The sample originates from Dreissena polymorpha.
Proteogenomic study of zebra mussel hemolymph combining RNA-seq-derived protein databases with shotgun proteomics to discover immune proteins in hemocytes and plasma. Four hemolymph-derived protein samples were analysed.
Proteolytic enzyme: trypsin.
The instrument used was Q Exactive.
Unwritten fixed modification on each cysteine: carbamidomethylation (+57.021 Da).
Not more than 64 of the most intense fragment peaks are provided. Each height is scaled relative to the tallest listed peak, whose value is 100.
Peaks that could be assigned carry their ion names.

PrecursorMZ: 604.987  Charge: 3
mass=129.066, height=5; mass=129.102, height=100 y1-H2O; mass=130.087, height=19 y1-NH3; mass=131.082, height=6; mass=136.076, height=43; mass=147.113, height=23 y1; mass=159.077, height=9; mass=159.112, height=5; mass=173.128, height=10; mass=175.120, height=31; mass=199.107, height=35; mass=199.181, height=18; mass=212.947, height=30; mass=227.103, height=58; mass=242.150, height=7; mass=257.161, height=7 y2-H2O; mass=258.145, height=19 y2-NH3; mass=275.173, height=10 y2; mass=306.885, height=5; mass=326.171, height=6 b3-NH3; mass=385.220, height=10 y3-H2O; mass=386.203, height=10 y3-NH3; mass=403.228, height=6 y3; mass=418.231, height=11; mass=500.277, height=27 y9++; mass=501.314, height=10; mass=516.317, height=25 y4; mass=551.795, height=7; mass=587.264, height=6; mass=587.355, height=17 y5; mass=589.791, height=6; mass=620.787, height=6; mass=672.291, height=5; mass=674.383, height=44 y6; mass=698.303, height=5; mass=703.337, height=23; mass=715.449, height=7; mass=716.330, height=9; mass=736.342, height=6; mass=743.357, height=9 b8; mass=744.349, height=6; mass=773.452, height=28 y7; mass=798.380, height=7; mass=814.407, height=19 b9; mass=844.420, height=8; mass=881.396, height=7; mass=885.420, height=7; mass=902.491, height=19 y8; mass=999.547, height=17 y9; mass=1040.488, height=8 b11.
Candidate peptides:
#1 VKDNTGAGAPEVSALQQK (confidence 0.99)
PTMs: none | Share of listed intensity explained: 52% | Bonds covered: 10 of 17 | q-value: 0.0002 | Measured neutral mass: 1811.939 Da